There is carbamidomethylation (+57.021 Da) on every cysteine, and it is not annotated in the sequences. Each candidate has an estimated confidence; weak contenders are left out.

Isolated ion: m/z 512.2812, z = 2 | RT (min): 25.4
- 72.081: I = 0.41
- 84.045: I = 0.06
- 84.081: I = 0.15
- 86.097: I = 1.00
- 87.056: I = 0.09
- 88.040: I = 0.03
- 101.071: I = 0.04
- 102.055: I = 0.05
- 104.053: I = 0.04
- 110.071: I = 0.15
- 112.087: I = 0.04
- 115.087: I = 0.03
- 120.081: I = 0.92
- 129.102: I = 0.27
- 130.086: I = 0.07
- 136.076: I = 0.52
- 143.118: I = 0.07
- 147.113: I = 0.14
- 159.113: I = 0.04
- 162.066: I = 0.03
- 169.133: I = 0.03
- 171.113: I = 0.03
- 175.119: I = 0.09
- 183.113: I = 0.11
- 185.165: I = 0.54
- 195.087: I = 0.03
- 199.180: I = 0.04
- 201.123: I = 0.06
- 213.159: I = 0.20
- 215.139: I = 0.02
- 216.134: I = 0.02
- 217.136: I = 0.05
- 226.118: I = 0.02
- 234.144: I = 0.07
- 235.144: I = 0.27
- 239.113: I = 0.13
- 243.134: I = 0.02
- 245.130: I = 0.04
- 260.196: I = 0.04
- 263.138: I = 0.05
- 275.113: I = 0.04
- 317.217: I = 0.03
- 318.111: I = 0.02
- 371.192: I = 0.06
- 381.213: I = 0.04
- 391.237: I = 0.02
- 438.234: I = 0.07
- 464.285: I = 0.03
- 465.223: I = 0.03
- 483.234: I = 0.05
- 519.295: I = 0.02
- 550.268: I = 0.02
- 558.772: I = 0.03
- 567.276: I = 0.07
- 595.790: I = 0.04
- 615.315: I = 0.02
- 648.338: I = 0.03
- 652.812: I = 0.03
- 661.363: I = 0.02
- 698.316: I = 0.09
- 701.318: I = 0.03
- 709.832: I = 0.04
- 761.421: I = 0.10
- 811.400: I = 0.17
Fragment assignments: {"y1": 147.113, "y2": 234.144, "y3": 381.213, "y4": 438.234, "y5": 567.276, "y6": 698.316, "y7": 811.400, "b2": 213.159, "y1-18": 129.102, "y1-17": 130.086, "y2-18": 216.134, "a2": 185.165, "int(LM-28)": 217.136, "int(LM)": 245.130, "int(MEG)": 318.111, "immonium V": 72.081, "immonium E-18": 84.045, "immonium K-17": 84.081, "immonium L/I": 86.097, "immonium E": 102.055, "immonium M": 104.053, "immonium F": 120.081}
What it could be: {"VILMEGFSK": 0.99}
Chemical formula: C47H78N10O13S; Calculated mass: 1022.5471 Da; Protein: Aminotransferase (COPRO5265_1194, B5Y9Q5); Location: 229-237; Protein's organism: Coprothermobacter proteolyticus; Observed mass: 1022.548 Da; Stretches of unproven order: V1-I2

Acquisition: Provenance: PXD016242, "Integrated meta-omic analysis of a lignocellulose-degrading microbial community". Sample conditions: organism: SEM1b microbial consortium (Ruminiclostridium thermocellum, Coprothermobacter proteolyticus, Methanothermobacter thermautotrophicus and others); material: cells from culture; medium: spruce cellulose medium; time: 13 h. Proteins were cut into peptides with trypsin. The fragmentation method was HCD, and the measurements were made on Q Exactive.